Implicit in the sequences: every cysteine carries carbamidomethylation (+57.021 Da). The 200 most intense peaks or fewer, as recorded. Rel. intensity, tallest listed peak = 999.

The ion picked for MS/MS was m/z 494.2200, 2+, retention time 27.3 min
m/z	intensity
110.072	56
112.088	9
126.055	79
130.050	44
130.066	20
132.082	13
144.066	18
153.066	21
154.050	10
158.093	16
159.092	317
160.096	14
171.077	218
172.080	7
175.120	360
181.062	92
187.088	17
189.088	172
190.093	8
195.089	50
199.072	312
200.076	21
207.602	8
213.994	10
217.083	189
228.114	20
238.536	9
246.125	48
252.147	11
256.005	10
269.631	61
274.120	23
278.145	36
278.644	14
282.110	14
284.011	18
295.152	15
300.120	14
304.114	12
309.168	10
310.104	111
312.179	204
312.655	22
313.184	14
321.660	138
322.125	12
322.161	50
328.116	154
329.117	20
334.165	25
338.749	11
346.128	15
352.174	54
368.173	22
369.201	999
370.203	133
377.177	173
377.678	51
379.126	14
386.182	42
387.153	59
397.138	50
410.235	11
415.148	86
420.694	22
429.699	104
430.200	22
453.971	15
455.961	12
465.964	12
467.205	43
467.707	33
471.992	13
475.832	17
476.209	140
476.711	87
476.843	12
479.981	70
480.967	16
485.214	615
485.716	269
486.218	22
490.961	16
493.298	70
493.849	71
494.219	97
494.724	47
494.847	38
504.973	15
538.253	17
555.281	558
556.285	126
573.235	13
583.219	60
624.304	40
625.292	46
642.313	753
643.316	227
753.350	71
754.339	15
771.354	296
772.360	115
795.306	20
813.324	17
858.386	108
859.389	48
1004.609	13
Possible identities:
  ESESWGHR: 0.99
PTMs: none | Formula: C41H58N14O15 | Theoretical neutral mass: 986.4206 Da | Mass error: +4.9 ppm | Backbone bonds with an ion: 7 of 7 | Source protein: KN motif and ankyrin repeat domain-containing protein 4 (KANK4, Q5T7N3) | Protein positions: 441-448 | Observed mass: 986.425 Da | Order not fixed by the main ion series: none
Annotated peaks: imm H (110.072); imm R-NH3 (112.088); y1-NH3 (158.093); imm W (159.092); imm W M+1 (160.096); y1 (175.120); a2 (189.088); a2 M+1 (190.093); internal-GH (195.089); b2-H2O (199.072); b2-H2O M+1 (200.076); b2 (217.083); internal-SW-CO (246.125); y4-NH3^2 (269.631); internal-SW (274.120); y4^2 (278.145); y4^2 M+1 (278.644); y2-NH3 (295.152); internal-SES (304.114); y2 (312.179); y5-H2O^2 (312.655); y2 M+1 (313.184); y5^2 (321.660); y5^2 M+1 (322.161); b3-H2O (328.116); b3-H2O M+1 (329.117); b3 (346.128); y3-NH3 (352.174); y3 (369.201); y3 M+1 (370.203); y6-H2O^2 (377.177); y6-H2O^2 M+1 (377.678); y6^2 (386.182); b4-H2O (415.148); y7-H2O^2 (420.694); y7^2 (429.699); y7^2 M+1 (430.200); parent-H2O^2 (485.214); parent-H2O^2 M+1 (485.716); parent-H2O^2 M+2 (486.218); parent^2 (494.219); parent^2 M+1 (494.724); y4-NH3 (538.253); y4 (555.281); y4 M+1 (556.285); y5-H2O (624.304); y5-NH3 (625.292); y5 (642.313); y5 M+1 (643.316); y6-H2O (753.350); y6-NH3 (754.339); y6 (771.354); y6 M+1 (772.360); b7-H2O (795.306); b7 (813.324); y7 (858.386); y7 M+1 (859.389)

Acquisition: This sample is of Homo sapiens origin. Precursor fragmentation: HCD.